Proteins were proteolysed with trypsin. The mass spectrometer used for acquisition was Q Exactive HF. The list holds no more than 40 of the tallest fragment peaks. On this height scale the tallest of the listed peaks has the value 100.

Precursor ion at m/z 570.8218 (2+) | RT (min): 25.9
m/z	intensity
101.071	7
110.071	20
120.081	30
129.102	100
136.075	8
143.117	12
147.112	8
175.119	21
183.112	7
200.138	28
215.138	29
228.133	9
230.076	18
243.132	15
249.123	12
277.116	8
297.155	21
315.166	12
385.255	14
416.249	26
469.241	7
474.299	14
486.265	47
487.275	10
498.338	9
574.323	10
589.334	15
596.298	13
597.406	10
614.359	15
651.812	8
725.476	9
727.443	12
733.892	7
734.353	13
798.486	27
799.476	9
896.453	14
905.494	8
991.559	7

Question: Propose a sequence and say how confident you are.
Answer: {"GDGIAIKPAGNK": 0.99}

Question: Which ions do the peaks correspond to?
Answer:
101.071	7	?
110.071	20	?
120.081	30	?
129.102	100	y1-H2O
136.075	8	?
143.117	12	?
147.112	8	y1
175.119	21	?
183.112	7	?
200.138	28	?
215.138	29	?
228.133	9	?
230.076	18	b3
243.132	15	?
249.123	12	?
277.116	8	?
297.155	21	?
315.166	12	?
385.255	14	?
416.249	26	?
469.241	7	y5-NH3
474.299	14	?
486.265	47	y5
487.275	10	?
498.338	9	?
574.323	10	?
589.334	15	?
596.298	13	?
597.406	10	?
614.359	15	y6
651.812	8	?
725.476	9	?
727.443	12	y7
733.892	7	?
734.353	13	?
798.486	27	y8
799.476	9	?
896.453	14	?
905.494	8	?
991.559	7	?

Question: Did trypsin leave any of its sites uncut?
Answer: No, none.

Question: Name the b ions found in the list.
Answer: b3.

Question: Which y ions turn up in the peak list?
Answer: y1, y5, y6, y7 and y8.